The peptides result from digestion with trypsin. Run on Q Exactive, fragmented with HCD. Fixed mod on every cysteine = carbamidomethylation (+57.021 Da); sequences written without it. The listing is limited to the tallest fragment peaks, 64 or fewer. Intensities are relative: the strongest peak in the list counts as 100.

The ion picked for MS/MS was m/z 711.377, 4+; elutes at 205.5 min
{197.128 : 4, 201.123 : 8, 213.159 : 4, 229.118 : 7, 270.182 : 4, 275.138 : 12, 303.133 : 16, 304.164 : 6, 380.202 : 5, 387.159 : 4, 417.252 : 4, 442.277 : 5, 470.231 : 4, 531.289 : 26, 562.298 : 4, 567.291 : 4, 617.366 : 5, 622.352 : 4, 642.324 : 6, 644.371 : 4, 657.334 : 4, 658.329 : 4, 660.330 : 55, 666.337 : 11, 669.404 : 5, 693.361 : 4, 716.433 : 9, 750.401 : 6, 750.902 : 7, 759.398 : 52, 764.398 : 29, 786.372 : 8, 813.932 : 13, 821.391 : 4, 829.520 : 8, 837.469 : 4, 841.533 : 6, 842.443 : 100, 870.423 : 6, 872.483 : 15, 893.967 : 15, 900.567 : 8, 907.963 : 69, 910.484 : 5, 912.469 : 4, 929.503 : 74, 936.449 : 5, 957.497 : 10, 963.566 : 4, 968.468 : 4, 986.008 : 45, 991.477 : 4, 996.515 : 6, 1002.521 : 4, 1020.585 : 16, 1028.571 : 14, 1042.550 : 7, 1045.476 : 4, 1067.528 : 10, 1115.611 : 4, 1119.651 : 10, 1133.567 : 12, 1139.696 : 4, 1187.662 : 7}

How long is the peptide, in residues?
The peptide has 26 residues.

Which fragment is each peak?
mz,ion
197.128,int. PV
201.123,int. VE-CO
213.159,int. LV
229.118,int. VE
270.182,int. VGL
304.164,y2
380.202,y6++
387.159,b3
531.289,y4
567.291,b10++
642.324,y5-H2O
657.334,b12-H2O++
660.330,y5
666.337,b12++
759.398,y6
764.398,b14++
786.372,b7
813.932,b15++
842.443,b16++
872.483,y7
907.963,b17++
912.469,y8-NH3
929.503,y8
957.497,b18++
986.008,b19++
996.515,b9
1028.571,y9
1042.550,b20++
1133.567,b10

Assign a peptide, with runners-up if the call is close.
RDDGTLQPIHPTPVVGMVGLVENIER [firm]

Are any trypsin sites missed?
Missed cleavages: 1; C-terminal to R1.